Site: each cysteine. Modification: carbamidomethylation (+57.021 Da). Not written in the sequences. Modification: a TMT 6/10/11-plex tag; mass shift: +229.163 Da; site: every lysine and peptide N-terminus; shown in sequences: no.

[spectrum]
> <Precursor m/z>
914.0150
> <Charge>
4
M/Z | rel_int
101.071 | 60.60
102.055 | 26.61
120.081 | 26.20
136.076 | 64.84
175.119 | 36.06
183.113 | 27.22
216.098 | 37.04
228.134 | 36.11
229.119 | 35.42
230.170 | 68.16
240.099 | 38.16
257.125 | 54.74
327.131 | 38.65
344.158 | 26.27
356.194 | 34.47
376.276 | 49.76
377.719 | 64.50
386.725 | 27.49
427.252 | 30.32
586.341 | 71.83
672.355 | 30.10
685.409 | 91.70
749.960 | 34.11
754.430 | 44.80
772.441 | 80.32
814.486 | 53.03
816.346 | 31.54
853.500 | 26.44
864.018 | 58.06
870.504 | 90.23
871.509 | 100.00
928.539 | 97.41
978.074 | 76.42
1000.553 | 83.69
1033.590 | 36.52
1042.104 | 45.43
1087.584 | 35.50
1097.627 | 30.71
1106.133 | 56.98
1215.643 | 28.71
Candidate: DLQVSVESQQVQQVEVEATVKPELTAALR
Conf.: 0.99
Other possibilities: none
Mods: only the fixed ones | Monoisotopic mass: 3652.0089 Da | Mass error: +6.0 ppm | Explained intensity: 78% | Cleavages seen: 16 of 28 | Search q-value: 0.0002
Fragment assignments:
* 871.51 = b6
* 928.54 = y15^2
* 685.41 = b4
* 870.50 = y8
* 1000.55 = b7
* 772.44 = b5
* 978.07 = y16^2
* 586.34 = b3
* 230.17 = tag ion
* 101.07 = Q immonium
* 864.02 = y14^2
* 1106.13 = y18^2
* 257.13 = internal-QQ
* 814.49 = y13^2
* 1042.10 = y17^2
* 754.43 = b5-H2O
* 216.10 = internal-SQ
* 1033.59 = y17-NH3^2
* 228.13 = internal-QV
* 175.12 = y1
* 1087.58 = b8
* 229.12 = internal-VE
* 356.19 = internal-QQV
* 749.96 = y12^2
* 1097.63 = y18-NH3^2
* 1215.64 = b9
* 102.06 = E immonium
* 853.50 = b6-H2O
* 344.16 = internal-SQQ

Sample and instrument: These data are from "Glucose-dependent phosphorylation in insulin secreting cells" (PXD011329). The specimen is from Rattus norvegicus. The sample: strain: INS-1E; material: cell lysate; medium: Krebs-Ringer bicarbonate HEPES buffer; extract: TiO2 phosphopeptide-enriched; multiplexed conditions: high glucose 16.7 mM and low glucose 2.5 mM at 5, 30 and 60 min. The protease here was trypsin. Data were collected on LTQ Orbitrap Elite.